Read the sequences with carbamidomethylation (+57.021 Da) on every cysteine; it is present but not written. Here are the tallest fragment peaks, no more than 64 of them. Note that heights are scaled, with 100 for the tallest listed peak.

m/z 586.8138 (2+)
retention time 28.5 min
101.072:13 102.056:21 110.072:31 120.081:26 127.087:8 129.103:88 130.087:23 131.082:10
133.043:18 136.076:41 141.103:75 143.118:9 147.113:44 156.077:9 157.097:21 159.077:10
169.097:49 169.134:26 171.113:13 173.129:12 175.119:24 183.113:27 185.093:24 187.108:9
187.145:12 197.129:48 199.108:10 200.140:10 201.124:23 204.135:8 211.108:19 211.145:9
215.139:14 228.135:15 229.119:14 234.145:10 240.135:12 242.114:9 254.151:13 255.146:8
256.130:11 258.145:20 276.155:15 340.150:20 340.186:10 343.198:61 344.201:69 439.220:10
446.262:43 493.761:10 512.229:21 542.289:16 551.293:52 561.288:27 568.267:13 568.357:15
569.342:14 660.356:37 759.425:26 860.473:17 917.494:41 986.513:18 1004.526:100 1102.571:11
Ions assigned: y10 at 1004.526, y1-H2O at 129.103, a2 at 141.103, y11++ at 551.293, b2 at 169.097, y1 at 147.113, y4 at 446.262, y9 at 917.494, y6 at 660.356, y5 at 561.288, int TV-H2O at 183.113, y7 at 759.425, int PS at 185.093, int TV at 201.124, y1-NH3 at 130.087, int PS-CO at 157.097, imm(E) at 102.056, y2-H2O at 258.145, y10-H2O at 986.513, y8 at 860.473, y11-H2O++ at 542.289, a3 at 228.135, y2 at 276.155, int GL at 171.113, int TV-CO at 173.129, b3 at 256.130, y10-H2O++ at 493.761, int GT-CO at 131.082, int GT at 159.077, int GL-CO at 143.118, int PSG at 242.114
Best match: APSGTVVDGLEK
ID confidence: confident
Formula: C50H85N13O19
Monoisotopic mass: 1171.6085 Da
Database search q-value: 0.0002
Protein match: Protocadherin-like protein (LOC116305706, A0A6P8J133)
Neutral mass: 1171.613 Da
Order taken from the database: G9-L10

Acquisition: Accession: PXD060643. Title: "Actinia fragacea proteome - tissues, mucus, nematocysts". The material is from Actinia fragacea. Experimental condition: extract: SDT buffer protein extract, trypsin digest. The protein sample was treated with trypsin for digestion. The instrument in this experiment was Q Exactive HF; ions were fragmented by HCD.